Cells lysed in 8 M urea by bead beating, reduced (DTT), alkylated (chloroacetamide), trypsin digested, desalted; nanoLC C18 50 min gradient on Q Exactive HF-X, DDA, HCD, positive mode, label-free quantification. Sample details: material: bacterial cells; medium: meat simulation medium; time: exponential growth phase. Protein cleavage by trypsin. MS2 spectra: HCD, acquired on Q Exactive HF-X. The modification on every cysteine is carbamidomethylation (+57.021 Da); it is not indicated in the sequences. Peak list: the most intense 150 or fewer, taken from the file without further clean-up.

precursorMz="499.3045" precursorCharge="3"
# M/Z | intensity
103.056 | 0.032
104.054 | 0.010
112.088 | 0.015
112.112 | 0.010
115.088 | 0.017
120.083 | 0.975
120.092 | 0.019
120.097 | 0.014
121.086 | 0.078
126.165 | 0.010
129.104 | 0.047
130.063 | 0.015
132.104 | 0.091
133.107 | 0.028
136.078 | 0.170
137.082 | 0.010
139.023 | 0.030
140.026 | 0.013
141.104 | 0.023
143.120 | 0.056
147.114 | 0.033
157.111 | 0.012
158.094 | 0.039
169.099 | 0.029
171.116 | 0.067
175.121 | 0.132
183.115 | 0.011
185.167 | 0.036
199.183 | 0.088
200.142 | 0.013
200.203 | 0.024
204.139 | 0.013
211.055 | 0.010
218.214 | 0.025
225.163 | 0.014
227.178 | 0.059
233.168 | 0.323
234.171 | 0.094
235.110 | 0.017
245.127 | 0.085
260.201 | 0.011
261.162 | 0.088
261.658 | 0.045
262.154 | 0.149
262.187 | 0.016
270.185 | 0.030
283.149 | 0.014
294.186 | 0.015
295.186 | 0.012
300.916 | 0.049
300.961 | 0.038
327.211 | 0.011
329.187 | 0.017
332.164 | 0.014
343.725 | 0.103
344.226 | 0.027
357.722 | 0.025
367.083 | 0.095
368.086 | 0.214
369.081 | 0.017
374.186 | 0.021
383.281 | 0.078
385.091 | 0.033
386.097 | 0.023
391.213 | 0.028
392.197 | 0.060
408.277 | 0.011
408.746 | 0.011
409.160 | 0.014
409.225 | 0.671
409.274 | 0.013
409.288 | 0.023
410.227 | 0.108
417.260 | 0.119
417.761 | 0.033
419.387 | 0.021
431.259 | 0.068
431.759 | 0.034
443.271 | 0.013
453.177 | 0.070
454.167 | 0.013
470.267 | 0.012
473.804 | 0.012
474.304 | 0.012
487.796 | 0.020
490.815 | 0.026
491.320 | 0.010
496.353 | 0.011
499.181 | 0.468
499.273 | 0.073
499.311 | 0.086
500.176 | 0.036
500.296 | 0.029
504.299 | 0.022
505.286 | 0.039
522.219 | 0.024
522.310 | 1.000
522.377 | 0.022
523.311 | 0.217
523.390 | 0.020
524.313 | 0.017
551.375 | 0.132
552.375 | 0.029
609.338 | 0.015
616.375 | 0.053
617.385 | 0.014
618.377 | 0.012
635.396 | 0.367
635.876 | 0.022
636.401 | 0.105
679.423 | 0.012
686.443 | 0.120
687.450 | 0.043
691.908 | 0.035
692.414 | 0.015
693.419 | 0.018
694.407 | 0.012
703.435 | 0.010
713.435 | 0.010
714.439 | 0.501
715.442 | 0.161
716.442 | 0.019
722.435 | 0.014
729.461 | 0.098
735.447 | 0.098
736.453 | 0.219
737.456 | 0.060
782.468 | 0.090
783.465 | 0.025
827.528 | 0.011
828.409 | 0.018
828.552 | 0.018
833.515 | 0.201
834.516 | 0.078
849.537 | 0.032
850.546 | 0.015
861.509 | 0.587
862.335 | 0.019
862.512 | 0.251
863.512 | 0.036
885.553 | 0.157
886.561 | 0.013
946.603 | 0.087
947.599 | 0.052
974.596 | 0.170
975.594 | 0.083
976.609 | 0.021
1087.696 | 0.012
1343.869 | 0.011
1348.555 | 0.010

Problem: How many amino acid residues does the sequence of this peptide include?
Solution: Residue count: 12.

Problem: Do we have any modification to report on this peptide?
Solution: None.

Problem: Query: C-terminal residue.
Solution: That is arginine (R).

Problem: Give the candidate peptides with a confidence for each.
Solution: LLRPAYFILFSR
Probability: 99%

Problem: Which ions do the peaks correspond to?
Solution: 175.121 (y1 +R), 262.154 (y2 +S), 409.225 (y3 +F), 522.310 (y4 +L), 261.658 (y4^2), 635.396 (y5 +I), 782.468 (y6 +F), 691.908 (y11^2), 227.178 (b2 +LL), 383.281 (b3 +R), 551.375 (b5 +PA), 714.439 (b6 +Y), 357.722 (b6^2), 861.509 (b7 +F), 431.259 (b7^2), 974.596 (b8 +I), 487.796 (b8^2), 157.111 (y1-H2O), 158.094 (y1-NH3), 245.127 (y2-NH3), 391.213 (y3-H2O), 392.197 (y3-NH3), 504.299 (y4-H2O), 505.286 (y4-NH3), 199.183 (a2), 686.443 (a6), 833.515 (a7), 946.603 (a8), 141.104 (internal PA-CO), 169.099 (internal PA), 233.168 (internal FI-CO), 235.110 (internal AY), 261.162 (internal FI), 332.164 (internal PAY), 112.088 (imm. R-NH3), 120.083 (imm. F), 136.078 (imm. Y), 121.086 (imm. F iso1), 137.082 (imm. Y iso1), 234.171 (internal FI-CO iso1), 410.227 (y3 iso1), 431.759 (b7^2 iso1), 523.311 (y4 iso1), 524.313 (y4 iso2), 552.375 (b5 iso1), 636.401 (y5 iso1), 687.450 (a6 iso1), 692.414 (y11^2 iso1), 715.442 (b6 iso1), 716.442 (b6 iso2), 783.465 (y6 iso1), 834.516 (a7 iso1), 862.512 (b7 iso1), 863.512 (b7 iso2), 947.599 (a8 iso1), 975.594 (b8 iso1)

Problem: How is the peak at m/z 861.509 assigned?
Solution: m/z 861.509: b7, the first 7 residues (LLRPAYF), charge 1+.

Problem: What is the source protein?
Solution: Polyprenyl synthetase family protein (MX635_02970, A0AAW8RCL6, Carnobacterium divergens), residues 49 to 60; number of other genes with the same peptide: 2.

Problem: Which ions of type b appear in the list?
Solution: b2, b3, b5, b6, b7 and b8.

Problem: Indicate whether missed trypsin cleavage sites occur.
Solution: The peptide contains none.